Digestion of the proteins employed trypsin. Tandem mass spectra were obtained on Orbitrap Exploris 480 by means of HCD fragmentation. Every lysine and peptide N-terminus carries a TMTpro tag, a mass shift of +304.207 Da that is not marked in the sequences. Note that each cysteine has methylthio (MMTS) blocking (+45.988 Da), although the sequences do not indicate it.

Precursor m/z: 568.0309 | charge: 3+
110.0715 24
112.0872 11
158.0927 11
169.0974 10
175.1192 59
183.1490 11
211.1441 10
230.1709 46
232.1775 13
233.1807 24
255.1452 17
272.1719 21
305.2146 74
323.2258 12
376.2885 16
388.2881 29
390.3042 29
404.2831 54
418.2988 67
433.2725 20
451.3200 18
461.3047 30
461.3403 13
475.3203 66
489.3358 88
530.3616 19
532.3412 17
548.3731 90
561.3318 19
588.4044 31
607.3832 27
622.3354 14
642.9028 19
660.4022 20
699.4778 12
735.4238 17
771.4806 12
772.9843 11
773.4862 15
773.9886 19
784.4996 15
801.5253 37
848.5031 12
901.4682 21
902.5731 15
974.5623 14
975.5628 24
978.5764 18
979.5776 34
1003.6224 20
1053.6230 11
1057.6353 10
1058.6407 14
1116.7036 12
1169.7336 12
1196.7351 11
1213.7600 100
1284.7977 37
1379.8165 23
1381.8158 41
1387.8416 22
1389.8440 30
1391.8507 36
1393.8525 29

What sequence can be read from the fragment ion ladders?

The precursor's neutral mass is 1701.071 Da, given m/z 568.0309 and charge 3+.

y-ion ladder, read starting at the C-terminus, from H2O plus a proton (19.018):
y1 175.1192: +156.1014 = R
y2 272.1719: +97.0527 = P
y4 801.5253: +529.3534 = maybe K(+304.21) + P; order not shown
y5 902.5731: +101.0478 = T
y6 1003.6224: +101.0493 = T
y7 1116.7036: +113.0812 = L/I
y8 1213.7600: +97.0564 = P
y9 1284.7977: +71.0377 = A
Taking the last y ion from MH+ leaves 417.28 = L/I with the terminal +304.21

From a start of one proton (1.007), the b ions read from the N-terminal end:
b1 418.2988: +417.2915 = L/I with the terminal +304.21
b2 489.3358: +71.0370 = A
b4 699.4778: +210.1420 = maybe L/I + P; order not shown

Combined: LAPLTT[529.3534 Da]PR. These steps give only the mass of each gap. Leu and Ile weigh the same, so both are written L.

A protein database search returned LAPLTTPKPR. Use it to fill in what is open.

529.3534: PK(tmtpro), 529.355 by calculation
Its calculated mass is 1701.080 Da, and the precursor gives 1701.071.

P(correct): 99%
Assignments:
175.1192  y1+
272.1719  y2+
801.5253  y4+
902.5731  y5+
1003.6224  y6+
1116.7036  y7+
1213.7600  y8+
607.3832  y8++
1284.7977  y9+
642.9028  y9++
418.2988  b1+
489.3358  b2+
699.4778  b4+
158.0927  y1-NH3+
255.1452  y2-NH3+
784.4996  y4-NH3+
1196.7351  y8-NH3+
390.3042  a1+
461.3403  a2+
112.0872  immonium R-NH3
305.2146  whole tag